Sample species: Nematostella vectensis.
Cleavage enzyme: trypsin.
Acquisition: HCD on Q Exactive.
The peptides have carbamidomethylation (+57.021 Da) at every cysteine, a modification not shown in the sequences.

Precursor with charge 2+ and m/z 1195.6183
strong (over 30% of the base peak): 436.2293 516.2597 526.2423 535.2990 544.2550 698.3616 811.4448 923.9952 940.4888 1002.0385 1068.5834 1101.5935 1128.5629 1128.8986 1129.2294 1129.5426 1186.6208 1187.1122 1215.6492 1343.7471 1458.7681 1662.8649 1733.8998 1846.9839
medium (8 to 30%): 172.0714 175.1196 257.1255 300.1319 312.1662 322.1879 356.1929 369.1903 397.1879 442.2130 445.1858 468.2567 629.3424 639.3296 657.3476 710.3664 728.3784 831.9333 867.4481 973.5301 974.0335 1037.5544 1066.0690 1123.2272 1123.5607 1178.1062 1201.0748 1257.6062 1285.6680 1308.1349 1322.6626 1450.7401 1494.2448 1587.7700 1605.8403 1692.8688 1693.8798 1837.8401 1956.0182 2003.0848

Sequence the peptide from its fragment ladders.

The uncharged mass of the precursor at m/z 1195.6183 (2+) is 2389.222 Da.

Reading from the C-terminal end, the y series starts at water plus a proton (19.018):
y1 175.1196: +156.1018 = R
y2 322.1879: +147.0683 = F
y3 436.2293: +114.0414 = N
y4 535.2990: +99.0697 = V
y5 698.3616: +163.0626 = Y
y6 811.4448: +113.0832 = L/I
y7 940.4888: +129.0440 = E
y8 1068.5834: +128.0946 = K
y9 1215.6492: +147.0658 = F
y10 1343.7471: +128.0979 = K
y11 1458.7681: +115.0210 = D
y12 1605.8403: +147.0722 = F
y13 1662.8649: +57.0246 = G
y14 1733.8998: +71.0349 = A
y15 1846.9839: +113.0841 = L/I
y 2003.0848: +156.1009 = possibly R, or G + V
The last y ion falls 387.14 short of MH+, which corresponds to an unresolved gap

b ladder, starting at 1.007 for a proton, read from the N-terminus:
b 445.1858: +444.1785 = an unresolved gap
b 544.2550: +99.0692 = V
b 728.3784: +184.1234 = possibly A + L/I
b 1322.6626: +594.2842 = an unresolved gap
b 1450.7401: +128.0775 = K
b 1692.8688: +242.1287 = possibly E + L/I, or K + N

Across the two ladders, b 445.1858 to the complement of y 2003.0848: 57.03 = G

The steps fix <387.14>GVLAGFDKFKELYVNFR, where a mass stands for residues that they leave open. Leu and Ile weigh the same, so both are written L.

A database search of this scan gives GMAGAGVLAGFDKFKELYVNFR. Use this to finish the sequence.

387.14 = GMAGA (calculated 387.158)
The peptide's calculated mass is 2389.225 Da.

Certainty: firm, 99%
Interpreted peaks: 175.1196 y1, 257.1255 internal AGAG, 322.1879 y2, 436.2293 y3, 445.1858 b6, 516.2597 a7, 526.2423 b7-18, 535.2990 y4, 544.2550 b7, 639.3296 b8-18, 698.3616 y5, 710.3664 b9-18, 728.3784 b9, 811.4448 y6, 831.9333 y13^2, 867.4481 y14^2, 923.9952 y15^2, 940.4888 y7, 973.5301 y16^2, 974.0335 y16^2 13C, 1002.0385 y17^2, 1037.5544 y18^2, 1066.0690 y19^2, 1068.5834 y8, 1101.5935 y20^2, 1186.6208 prec-18^2, 1187.1122 prec-17^2, 1215.6492 y9, 1322.6626 b14, 1343.7471 y10, 1450.7401 b15, 1458.7681 y11, 1605.8403 y12, 1662.8649 y13, 1692.8688 b17, 1693.8798 b17 13C, 1733.8998 y14, 1846.9839 y15, 2003.0848 y17